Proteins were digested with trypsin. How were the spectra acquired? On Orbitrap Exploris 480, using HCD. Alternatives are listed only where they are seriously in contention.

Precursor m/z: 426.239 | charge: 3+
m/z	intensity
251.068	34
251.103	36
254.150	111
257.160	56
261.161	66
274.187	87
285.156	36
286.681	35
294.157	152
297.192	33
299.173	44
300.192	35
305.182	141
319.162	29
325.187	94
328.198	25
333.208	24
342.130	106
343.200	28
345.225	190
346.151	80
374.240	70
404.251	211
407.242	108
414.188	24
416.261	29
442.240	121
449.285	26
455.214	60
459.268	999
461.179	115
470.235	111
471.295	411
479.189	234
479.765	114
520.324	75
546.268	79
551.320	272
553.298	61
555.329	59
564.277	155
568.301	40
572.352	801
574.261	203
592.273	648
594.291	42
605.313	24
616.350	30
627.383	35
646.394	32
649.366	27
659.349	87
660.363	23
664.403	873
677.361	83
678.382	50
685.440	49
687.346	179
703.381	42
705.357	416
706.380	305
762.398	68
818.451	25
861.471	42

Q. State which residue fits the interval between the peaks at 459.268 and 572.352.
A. The spacing of 113.084 matches leucine or isoleucine (L/I), whose residue mass is 113.084.

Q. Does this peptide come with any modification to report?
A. No, none to report.

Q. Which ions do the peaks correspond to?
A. 274.19 is y2 | 345.23 is y3 | 459.27 is y4 | 572.35 is y5 | 286.68 is y5 2+ | 685.44 is y6 | 479.19 is b4 | 592.27 is b5 | 705.36 is b6 | 257.16 is y2-NH3 | 328.20 is y3-NH3 | 442.24 is y4-NH3 | 555.33 is y5-NH3 | 346.15 is b3-H2O | 461.18 is b4-H2O | 574.26 is b5-H2O | 687.35 is b6-H2O | 564.28 is a5 | 677.36 is a6 | 285.16 is internal NAV | 299.17 is internal INA | 342.13 is internal PED | 455.21 is internal PEDI | 568.30 is internal PEDII

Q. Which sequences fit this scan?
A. HPEDIIINAVR (confidence 0.99)
Further peaks fit a co-eluting peptide: GHVLLEGVPGVAK, 3+, precursor 425.92. Ions: 294.16 is b3 | 374.24 is y4 | 407.24 is b4 | 471.30 is y5 | 520.32 is b5 | 627.38 is y7 | 649.37 is b6